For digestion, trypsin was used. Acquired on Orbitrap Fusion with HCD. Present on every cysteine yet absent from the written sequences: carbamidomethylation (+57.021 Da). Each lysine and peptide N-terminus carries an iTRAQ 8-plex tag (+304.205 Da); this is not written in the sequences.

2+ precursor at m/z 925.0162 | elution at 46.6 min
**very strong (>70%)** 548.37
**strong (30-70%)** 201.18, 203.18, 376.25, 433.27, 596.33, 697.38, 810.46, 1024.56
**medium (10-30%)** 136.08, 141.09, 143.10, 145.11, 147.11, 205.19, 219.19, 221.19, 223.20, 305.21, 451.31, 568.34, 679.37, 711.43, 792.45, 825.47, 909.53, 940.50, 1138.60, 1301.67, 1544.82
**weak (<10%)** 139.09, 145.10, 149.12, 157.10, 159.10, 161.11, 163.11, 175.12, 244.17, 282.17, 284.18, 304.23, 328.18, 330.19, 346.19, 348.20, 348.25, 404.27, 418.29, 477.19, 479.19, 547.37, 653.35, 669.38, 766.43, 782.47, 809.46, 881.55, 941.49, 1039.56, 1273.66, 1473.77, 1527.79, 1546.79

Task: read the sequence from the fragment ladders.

Precursor (2+) at m/z 925.0162: neutral mass 1848.018 Da.

Take water plus a proton (19.018) as the start and read the y series from the C-terminus:
y1 451.31: +432.29 = K(+304.21)
y2 548.37: +97.06 = P
y3 711.43: +163.06 = Y
y4 825.47: +114.04 = N
y5 940.50: +115.03 = D
y6 1039.56: +99.06 = V
y? 1473.77: +434.21 = residues not identified by this step
From the end of the y ladder to the whole peptide (MH+): 375.26 = A with the terminal +304.21

b ions in order from the N-terminus, measured from a proton (1.007):
b1 376.25: +375.24 = A with the terminal +304.21
b2 433.27: +57.02 = G
b3 596.33: +163.06 = Y
b4 697.38: +101.05 = T
b5 810.46: +113.08 = L/I
b6 909.53: +99.07 = V
b7 1024.56: +115.03 = D
b8 1138.60: +114.04 = N
b9 1301.67: +163.07 = Y
Delta mass, final b ion to full peptide (MH+ minus water): 529.34 = possibly K(+304.21) + P (order not shown)

Spectrum assigned to AGYTLVDNYPK (calc. 1848.024 Da). Note that the steps do not separate L from I.

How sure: 99%
Ion assignments: 451.31 [y1], 548.37 [y2], 711.43 [y3], 825.47 [y4], 940.50 [y5], 1039.56 [y6], 1473.77 [y10], 376.25 [b1], 433.27 [b2], 596.33 [b3], 697.38 [b4], 810.46 [b5], 909.53 [b6], 1024.56 [b7], 1138.60 [b8], 1301.67 [b9], 679.37 [b4-H2O], 792.45 [b5-H2O], 348.25 [a1], 568.34 [a3], 669.38 [a4], 782.47 [a5], 1273.66 [a9], 136.08 [Y immonium]